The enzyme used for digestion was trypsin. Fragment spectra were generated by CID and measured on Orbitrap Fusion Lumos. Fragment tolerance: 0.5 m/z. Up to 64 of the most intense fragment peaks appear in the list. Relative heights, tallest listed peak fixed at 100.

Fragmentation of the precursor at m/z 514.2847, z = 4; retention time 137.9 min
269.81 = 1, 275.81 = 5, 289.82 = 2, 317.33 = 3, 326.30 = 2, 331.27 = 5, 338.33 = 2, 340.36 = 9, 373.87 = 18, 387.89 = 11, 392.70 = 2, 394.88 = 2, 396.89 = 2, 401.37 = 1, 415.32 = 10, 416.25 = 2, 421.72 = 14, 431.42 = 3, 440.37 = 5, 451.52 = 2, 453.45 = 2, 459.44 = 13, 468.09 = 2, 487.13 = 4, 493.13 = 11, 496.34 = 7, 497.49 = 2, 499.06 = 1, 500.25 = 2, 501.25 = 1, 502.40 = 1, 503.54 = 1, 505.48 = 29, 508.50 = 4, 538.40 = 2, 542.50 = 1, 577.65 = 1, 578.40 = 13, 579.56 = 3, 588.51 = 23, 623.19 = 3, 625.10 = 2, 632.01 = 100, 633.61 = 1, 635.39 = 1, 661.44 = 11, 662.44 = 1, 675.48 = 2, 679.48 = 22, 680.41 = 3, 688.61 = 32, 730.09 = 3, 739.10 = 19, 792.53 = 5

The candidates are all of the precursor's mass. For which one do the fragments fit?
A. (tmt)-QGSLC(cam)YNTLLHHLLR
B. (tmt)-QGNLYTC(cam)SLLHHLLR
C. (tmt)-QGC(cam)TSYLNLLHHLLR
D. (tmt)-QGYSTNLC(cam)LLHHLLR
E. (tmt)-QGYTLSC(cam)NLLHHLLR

E, which is (tmt)-QGYTLSC(cam)NLLHHLLR.

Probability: 0.99
Annotation: [(340.36, "b4(2+)"), (394.88, "y6(2+)"), (415.32, "b2"), (416.25, "b2 13C"), (421.72, "y10(3+)"), (451.52, "y7(2+)"), (459.44, "y11(3+)"), (493.13, "y12(3+)"), (508.50, "y8(2+)"), (578.40, "b3"), (579.56, "b3 13C"), (588.51, "y9(2+)"), (632.01, "y10(2+)"), (661.44, "b4-H2O"), (662.44, "b4-H2O 13C"), (679.48, "b4"), (680.41, "b4 13C"), (688.61, "y11(2+)"), (739.10, "y12(2+)"), (792.53, "b5")]